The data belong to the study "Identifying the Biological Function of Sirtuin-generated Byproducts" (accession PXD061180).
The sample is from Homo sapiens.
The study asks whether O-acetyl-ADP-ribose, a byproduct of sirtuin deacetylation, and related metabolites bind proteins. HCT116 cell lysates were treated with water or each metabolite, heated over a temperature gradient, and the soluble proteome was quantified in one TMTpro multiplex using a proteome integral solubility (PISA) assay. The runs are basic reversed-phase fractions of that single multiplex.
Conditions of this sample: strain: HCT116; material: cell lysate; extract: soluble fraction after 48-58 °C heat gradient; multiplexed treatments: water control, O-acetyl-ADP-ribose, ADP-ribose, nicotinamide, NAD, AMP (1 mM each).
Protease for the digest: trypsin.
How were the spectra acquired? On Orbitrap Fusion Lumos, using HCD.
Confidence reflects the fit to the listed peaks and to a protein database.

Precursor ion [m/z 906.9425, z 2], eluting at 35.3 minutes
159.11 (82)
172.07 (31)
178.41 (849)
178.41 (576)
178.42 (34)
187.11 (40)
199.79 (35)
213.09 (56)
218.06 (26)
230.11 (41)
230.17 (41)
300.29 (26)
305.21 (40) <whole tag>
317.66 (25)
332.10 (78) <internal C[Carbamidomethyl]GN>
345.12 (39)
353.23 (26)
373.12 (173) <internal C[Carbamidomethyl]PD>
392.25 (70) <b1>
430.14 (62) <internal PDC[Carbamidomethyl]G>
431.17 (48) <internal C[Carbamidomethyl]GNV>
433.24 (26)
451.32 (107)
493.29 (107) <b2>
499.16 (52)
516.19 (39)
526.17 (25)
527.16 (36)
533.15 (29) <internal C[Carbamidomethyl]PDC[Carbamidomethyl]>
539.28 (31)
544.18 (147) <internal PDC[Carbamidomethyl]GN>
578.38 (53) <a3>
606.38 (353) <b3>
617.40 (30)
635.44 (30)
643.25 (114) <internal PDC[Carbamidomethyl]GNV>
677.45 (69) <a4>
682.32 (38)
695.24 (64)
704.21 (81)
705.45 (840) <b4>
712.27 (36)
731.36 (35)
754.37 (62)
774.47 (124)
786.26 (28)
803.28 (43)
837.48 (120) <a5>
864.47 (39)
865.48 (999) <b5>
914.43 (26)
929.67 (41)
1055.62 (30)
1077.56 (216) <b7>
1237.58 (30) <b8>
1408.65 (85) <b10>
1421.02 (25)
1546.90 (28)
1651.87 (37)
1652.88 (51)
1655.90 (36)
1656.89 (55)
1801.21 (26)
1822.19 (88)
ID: [TMTpro]-STLVC[Carbamidomethyl]PDC[Carbamidomethyl]GNVSVT, probability 0.99
Modified residues: a TMTpro tag on the N-terminus, carbamidomethylation on C5 and carbamidomethylation on C8; Calculated monoisotopic mass: 1811.8718 Da; Precursor mass error: -0.8 ppm; Share of listed intensity explained: 52%; Backbone bonds with an ion: 8 of 13; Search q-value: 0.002; From protein: Ubiquitin carboxyl-terminal hydrolase 11 (USP11, P51784); Precursor neutral mass: 1811.870 Da